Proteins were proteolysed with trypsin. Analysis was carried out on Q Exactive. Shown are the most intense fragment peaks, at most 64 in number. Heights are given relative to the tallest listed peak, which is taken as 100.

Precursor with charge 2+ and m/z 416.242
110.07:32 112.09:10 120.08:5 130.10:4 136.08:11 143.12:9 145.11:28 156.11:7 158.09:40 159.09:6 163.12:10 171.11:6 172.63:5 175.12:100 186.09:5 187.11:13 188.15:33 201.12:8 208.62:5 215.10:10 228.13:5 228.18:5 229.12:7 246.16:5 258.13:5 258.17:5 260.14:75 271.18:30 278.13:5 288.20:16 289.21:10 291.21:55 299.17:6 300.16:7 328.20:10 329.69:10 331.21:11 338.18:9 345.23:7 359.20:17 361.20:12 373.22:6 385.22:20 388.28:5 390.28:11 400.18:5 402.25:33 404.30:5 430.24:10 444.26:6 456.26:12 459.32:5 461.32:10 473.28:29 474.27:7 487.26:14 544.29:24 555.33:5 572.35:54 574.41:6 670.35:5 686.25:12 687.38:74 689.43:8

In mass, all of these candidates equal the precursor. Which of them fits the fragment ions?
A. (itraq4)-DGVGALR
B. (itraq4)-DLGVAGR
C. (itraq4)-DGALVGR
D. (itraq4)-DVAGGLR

D

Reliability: very strong, 99%
Peaks accounted for:
175.12 y1
288.20 y2
345.23 y3
402.25 y4
473.28 y5
572.35 y6
260.14 b1
359.20 b2
430.24 b3
487.26 b4
544.29 b5
158.09 y1-NH3
271.18 y2-NH3
328.20 y3-NH3
385.22 y4-NH3
456.26 y5-NH3
555.33 y6-NH3
331.21 a2
143.12 int. VA-CO
171.11 int. VA
186.09 int. AGG
228.13 int. VAG
299.17 int. AGGL
112.09 imm R-NH3
145.11 tag ion